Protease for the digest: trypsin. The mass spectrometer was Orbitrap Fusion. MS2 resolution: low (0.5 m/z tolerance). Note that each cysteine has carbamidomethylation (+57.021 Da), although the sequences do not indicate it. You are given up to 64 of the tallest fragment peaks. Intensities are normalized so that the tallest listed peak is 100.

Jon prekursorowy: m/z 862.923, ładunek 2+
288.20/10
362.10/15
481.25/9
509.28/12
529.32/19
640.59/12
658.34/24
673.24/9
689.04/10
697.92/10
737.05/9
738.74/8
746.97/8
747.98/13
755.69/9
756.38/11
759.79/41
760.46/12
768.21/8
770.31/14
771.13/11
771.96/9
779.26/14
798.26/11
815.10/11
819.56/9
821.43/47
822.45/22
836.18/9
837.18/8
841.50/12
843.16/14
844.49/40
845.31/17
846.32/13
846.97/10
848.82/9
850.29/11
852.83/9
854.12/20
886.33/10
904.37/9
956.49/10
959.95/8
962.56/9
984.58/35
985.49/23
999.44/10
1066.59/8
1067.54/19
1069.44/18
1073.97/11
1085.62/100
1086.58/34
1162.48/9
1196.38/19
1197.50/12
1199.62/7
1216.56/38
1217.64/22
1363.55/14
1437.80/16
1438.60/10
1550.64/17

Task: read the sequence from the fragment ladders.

The precursor at m/z 862.923, charge 2+, has a neutral mass of 1723.831 Da.

Here is the y series, read from the C-terminus and starting from water plus a proton (19.018):
y2 288.20: +269.18 = a gap consistent with L/I + R
y4 529.32: +241.12 = a gap consistent with K/Q + L/I
y5 658.34: +129.02 = E
y6 821.43: +163.09 = Y
y7 984.58: +163.15 = Y
y8 1085.62: +101.04 = T
y9 1216.56: +130.94 = M
y10 1363.55: +146.99 = F
How far from the last y ion to MH+? 361.29 = a gap that this step does not resolve

In the b series, reading runs from the N-terminus and begins at a proton (1.007):
b(n) 362.10: +361.09 = a gap that this step does not resolve
b(n) 509.28: +147.18 = F
b(n) 904.37: +395.09 = a gap that this step does not resolve
b(n) 1196.38: +292.01 = a gap consistent with E + Y
b(n) 1437.80: +241.42 = a gap consistent with K/Q + L/I
b(n) 1550.64: +112.84 = L/I
Remaining mass between the last b ion and MH+ - H2O: 156.19 = R

What the steps support is [gap 361.09]FMTYYE[gap 241.42]LR; they leave the rest open. L is written for L/I.

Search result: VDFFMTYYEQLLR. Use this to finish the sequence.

- VDF: calculated 361.164, observed 361.09
- QL: calculated 241.143, observed 241.42
Total: 1723.828 Da calculated, 1723.831 Da from the precursor.

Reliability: 99%
Assignments: 288.20 [y(2)] | 362.10 [b(3)] | 481.25 [a(4)] | 509.28 [b(4)] | 529.32 [y(4)] | 658.34 [y(5)] | 746.97 [y(11)-H2O²⁺] | 821.43 [y(6)] | 822.45 [y(6) isotope] | 854.12 [prec-H2O²⁺] | 886.33 [b(7)-H2O] | 904.37 [b(7)] | 984.58 [y(7)] | 985.49 [y(7) isotope] | 1067.54 [b(8) or y(8)-H2O] | 1085.62 [y(8)] | 1086.58 [y(8) isotope] | 1196.38 [b(9)] | 1197.50 [b(9) isotope] | 1199.62 [y(9)-NH3] | 1216.56 [y(9)] | 1217.64 [y(9) isotope] | 1363.55 [y(10)] | 1437.80 [b(11)] | 1438.60 [b(11) isotope] | 1550.64 [b(12)]